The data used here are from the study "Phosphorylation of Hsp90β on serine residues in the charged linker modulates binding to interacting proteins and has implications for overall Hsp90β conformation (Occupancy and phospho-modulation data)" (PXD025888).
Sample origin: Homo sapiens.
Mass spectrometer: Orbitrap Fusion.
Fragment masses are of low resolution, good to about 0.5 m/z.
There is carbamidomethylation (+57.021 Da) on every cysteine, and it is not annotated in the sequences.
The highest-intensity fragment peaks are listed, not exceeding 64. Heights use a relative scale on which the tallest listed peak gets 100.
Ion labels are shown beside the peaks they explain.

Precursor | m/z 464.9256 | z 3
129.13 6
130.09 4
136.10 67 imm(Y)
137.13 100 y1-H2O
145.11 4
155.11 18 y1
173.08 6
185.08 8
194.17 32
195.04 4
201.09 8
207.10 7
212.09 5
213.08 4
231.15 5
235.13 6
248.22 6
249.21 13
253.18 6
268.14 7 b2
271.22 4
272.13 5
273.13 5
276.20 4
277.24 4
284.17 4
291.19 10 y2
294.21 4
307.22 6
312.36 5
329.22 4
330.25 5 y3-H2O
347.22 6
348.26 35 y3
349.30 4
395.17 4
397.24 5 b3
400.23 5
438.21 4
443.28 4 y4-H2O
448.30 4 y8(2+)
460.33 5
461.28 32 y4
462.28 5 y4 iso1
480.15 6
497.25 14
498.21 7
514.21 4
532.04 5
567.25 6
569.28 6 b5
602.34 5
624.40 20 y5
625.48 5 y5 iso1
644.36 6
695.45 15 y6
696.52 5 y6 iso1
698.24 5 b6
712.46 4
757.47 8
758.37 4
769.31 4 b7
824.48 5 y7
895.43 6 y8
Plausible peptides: {"MK(+8)ETAEAYLGK(+8)K(+8)": 0.99}
Elemental formula: C42[13C]18H101N9[15N]6O19S
Precursor mass error: +0.3 ppm
Intensity explained: 58%
Backbone bonds with an ion: 10 of 11
Protein: Endoplasmic reticulum chaperone BiP (HSPA5, P11021)
Location: 153-164
Species: Homo sapiens
Observed mass: 1391.755 Da
Order taken from the database: M1-K2